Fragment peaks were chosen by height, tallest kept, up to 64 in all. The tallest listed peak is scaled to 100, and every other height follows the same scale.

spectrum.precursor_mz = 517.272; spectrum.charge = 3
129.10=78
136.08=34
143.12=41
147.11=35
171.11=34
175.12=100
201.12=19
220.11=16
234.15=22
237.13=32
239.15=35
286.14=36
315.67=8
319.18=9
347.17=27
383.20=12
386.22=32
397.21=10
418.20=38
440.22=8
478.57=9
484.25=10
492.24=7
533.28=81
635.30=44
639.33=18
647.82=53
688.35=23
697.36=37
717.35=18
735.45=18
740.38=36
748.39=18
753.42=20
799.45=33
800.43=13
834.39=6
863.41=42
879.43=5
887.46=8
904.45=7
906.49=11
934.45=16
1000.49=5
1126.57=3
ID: VRYNPYTNRPNR - 99%
Mods: none; Chemical formula: C67H104N24O19; Calculated monoisotopic mass: 1548.7910 Da; Bonds covered: 7 of 11; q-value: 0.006; From protein: Nuclear RNA export factor 1 (Nxf1, Q99JX7); Residues: 69-80; Measured neutral mass: 1548.794 Da
Fragment matches:
136.08: imm(Y)
175.12: y1
239.15: b2-NH3
315.67: b5 2+
386.22: y3
397.21: b6 2+
484.25: y11 3+
533.28: b4
639.33: y5-NH3
647.82: y10 2+
688.35: b11 2+
717.35: y11-NH3 2+
740.38: y6-NH3
1000.49: y8-NH3

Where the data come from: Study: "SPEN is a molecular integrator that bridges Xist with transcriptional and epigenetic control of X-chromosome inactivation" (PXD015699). In terms of species, the sample is from Mus musculus. Sample details: material: nuclear extract; extract: GFP-trap immunoprecipitate. Cleavage enzyme: trypsin. Mass spectrometer Q Exactive HF-X, fragmentation HCD.